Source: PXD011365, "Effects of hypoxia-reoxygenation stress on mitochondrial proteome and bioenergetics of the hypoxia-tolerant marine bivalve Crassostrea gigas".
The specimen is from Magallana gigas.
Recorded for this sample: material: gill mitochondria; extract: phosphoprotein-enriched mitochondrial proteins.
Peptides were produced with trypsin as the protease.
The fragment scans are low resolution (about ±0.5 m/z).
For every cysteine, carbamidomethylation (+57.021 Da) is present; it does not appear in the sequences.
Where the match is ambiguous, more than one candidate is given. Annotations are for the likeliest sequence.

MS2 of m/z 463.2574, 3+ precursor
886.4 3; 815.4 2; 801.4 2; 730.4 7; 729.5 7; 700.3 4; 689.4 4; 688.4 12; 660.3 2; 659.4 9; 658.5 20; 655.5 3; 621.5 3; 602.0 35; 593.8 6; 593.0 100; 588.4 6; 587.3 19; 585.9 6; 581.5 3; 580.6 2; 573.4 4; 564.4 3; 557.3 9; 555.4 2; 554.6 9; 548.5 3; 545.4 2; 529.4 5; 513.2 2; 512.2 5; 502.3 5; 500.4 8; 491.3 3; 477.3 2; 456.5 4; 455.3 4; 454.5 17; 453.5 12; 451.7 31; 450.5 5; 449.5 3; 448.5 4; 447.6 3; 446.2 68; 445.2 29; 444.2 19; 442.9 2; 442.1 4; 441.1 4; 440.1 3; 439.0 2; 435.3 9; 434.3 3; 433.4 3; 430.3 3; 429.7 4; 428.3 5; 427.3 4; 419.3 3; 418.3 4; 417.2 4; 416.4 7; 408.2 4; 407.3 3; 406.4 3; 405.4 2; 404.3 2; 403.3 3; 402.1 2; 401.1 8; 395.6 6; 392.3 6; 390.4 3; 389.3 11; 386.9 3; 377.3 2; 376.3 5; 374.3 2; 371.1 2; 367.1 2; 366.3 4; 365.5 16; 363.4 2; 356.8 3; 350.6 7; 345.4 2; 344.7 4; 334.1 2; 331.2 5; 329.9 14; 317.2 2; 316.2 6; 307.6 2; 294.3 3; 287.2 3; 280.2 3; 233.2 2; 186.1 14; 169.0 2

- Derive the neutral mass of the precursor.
  By the relation M = (m/z − 1.00728) × 3, M is 1386.750 Da.

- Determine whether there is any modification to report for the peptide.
  None.

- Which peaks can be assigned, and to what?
  - 331.2: y3 +LAK
- 444.2: y4 +L
- 557.3: y5 +L
- 658.5: y6 +T
- 329.9: y6^2
- 729.5: y7 +A
- 602.0: y11^2
- 186.1: b2 +AN
- 512.2: b5 +PND
- 593.0: y11-18^2
- 365.5: y7^2 or b7^2
- 513.2: b5+i

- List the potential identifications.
  ANPNDFATLLLAK [firm]

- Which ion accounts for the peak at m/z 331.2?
  The peak at m/z 331.2 is y3: the last 3 residues (LAK), charge 1+.

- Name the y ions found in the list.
  y3, y4, y5, y6, y7 and y11.

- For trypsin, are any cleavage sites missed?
  None.